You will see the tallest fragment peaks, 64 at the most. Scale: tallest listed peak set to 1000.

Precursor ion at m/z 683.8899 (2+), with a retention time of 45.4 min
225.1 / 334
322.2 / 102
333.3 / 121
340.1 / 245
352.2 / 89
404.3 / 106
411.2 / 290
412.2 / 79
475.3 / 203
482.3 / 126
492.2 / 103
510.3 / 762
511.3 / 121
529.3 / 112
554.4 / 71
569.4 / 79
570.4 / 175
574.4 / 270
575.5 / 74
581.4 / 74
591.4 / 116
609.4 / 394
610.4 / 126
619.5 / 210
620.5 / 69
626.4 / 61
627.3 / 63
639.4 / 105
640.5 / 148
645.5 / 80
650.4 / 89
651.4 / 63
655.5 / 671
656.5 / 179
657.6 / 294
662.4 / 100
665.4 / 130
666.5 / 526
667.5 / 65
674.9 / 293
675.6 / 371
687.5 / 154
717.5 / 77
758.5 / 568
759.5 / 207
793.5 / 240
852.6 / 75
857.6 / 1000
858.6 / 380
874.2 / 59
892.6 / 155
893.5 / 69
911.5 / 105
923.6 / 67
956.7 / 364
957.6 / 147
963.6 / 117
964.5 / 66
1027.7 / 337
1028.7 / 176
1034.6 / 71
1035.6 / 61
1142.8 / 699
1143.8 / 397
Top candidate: SHDAVVALVAASVK
Match probability: 99%
Next best: -
Monoisotopic mass: 1365.7616 Da
Bond coverage: 11 of 13
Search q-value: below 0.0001
Observed mass: 1365.765 Da
Annotation: 857.6 = y9; 510.3 = b5; 1142.8 = y12; 758.5 = y8; 1143.8 = y12 iso1; 609.4 = b6; 858.6 = y9 iso1; 956.7 = y10; 1027.7 = y11; 225.1 = b2; 674.9 = p-H2O^2; 411.2 = b4; 574.4 = y6; 340.1 = b3; 793.5 = b8; 759.5 = y8 iso1; 475.3 = y5; 1028.7 = y11 iso1; 892.6 = b9; 687.5 = y7; 640.5 = y13^2; 957.6 = y10 iso1; 610.4 = b6 iso1; 482.3 = a5; 333.3 = y3; 511.3 = b5 iso1; 963.6 = b10; 591.4 = b6-H2O; 404.3 = y4; 492.2 = b5-H2O; 322.2 = b3-H2O; 662.4 = b7-H2O; 412.2 = b4 iso1; 581.4 = a6; 575.5 = y6 iso1; 1034.6 = b11; 893.5 = b9 iso1; 964.5 = b10 iso1

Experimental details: Organism(s): Cutibacterium granulosum DSM 20700. Cleavage enzyme: trypsin. Data were collected with CID fragmentation on Orbitrap Fusion Lumos. Low-resolution MS/MS; allow 0.5 m/z on fragment masses.